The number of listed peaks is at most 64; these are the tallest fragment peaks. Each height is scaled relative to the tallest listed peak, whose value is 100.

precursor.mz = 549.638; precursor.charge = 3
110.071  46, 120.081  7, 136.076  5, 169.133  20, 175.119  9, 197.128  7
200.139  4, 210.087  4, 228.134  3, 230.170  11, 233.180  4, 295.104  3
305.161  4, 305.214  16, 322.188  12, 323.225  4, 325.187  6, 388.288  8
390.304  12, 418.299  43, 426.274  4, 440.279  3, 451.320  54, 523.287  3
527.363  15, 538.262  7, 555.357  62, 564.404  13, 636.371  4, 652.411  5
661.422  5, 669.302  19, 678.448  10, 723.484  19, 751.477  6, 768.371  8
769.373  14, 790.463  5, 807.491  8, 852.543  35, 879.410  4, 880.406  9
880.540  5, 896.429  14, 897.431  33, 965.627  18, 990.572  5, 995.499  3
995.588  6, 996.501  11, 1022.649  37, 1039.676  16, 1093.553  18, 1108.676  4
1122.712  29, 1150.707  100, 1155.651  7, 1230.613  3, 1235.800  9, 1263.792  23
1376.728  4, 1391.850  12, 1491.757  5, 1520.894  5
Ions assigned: 175.119 = y1+, 322.188 = y2+, 538.262 = y4+, 669.302 = y5+, 768.371 = y6+, 896.429 = y7+, 995.499 = y8+, 418.299 = b1+, 555.357 = b2+, 652.411 = b3+, 751.477 = b4+, 305.161 = y2-NH3+, 879.410 = y7-NH3+, 390.304 = a1+, 527.363 = a2+, 723.484 = a4+, 325.187 = PVQ internal, 110.071 = immonium H, 120.081 = immonium F, 305.214 = cleaved tag
Peptide call: (tmtpro)-IHPVQVMSEFR
Assignment confidence: 99%
Theoretical neutral mass: 1645.8935 Da
Explained intensity: 35%
Bonds covered: 9 of 10
Source protein: Catenin alpha 3 (Ctnna3, A0A0G2JX81)
Protein positions: 899-909
Taxon: Rattus norvegicus

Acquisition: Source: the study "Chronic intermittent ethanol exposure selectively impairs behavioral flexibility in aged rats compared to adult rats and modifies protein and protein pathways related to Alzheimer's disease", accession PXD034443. Sample from Rattus norvegicus. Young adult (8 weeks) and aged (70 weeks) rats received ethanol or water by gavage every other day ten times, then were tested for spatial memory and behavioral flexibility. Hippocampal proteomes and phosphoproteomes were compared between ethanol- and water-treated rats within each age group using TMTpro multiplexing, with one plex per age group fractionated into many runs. Proteins were proteolysed with trypsin. The instrument used was Q Exactive HF.